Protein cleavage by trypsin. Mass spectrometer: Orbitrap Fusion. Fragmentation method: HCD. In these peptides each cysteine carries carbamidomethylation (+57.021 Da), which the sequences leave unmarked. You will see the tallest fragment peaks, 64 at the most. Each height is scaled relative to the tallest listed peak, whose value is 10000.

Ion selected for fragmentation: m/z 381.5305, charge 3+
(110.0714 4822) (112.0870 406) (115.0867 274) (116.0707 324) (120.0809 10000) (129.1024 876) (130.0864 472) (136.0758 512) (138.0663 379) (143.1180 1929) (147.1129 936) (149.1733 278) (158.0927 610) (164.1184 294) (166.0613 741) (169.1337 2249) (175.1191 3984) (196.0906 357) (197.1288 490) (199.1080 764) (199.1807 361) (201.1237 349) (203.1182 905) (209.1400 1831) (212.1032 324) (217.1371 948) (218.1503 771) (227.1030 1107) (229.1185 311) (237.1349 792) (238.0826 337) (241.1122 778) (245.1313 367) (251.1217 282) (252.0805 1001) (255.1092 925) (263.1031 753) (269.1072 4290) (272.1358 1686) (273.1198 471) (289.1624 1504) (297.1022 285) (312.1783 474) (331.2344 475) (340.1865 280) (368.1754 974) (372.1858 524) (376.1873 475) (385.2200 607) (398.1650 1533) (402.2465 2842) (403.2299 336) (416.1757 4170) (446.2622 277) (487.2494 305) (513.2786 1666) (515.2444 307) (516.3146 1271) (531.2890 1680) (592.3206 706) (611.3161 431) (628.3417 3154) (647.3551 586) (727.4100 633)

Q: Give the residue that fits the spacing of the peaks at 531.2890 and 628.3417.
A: It works out to 97.0527, which fits proline (P) (residue mass 97.0528).

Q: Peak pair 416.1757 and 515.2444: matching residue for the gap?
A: The gap is 99.0687, which matches valine (V), residue mass 99.0684.

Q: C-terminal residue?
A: It is arginine (R).

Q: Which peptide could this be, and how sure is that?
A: FMHVPELNR
Probability correct: 99%

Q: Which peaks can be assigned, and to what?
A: immonium F (120.0809), immonium H (110.0714), int(MH) (269.1072), b3 (416.1757), y1 (175.1191), y5 (628.3417), y3 (402.2465), int(VP-CO) (169.1337), int(HV-CO) (209.1400), y2-NH3 (272.1358), y4 (531.2890), y4-H2O (513.2786), b3-H2O (398.1650), y2 (289.1624), int(PE) (227.1030), int(MHV) (368.1754), int(HV) (237.1349), int(MH-CO) (241.1122), int(PE-CO) (199.1080), y6 (727.4100), y1-NH3 (158.0927), y3-NH3 (385.2200), int(VP) (197.1288), y5-NH3 (611.3161), immonium R-NH3 (112.0870), b4 (515.2444), a4 (487.2494), a2 (251.1217), int(PEL) (340.1865)

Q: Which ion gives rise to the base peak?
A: The signal at m/z 120.0809 is annotated immonium F: the immonium ion of phenylalanine.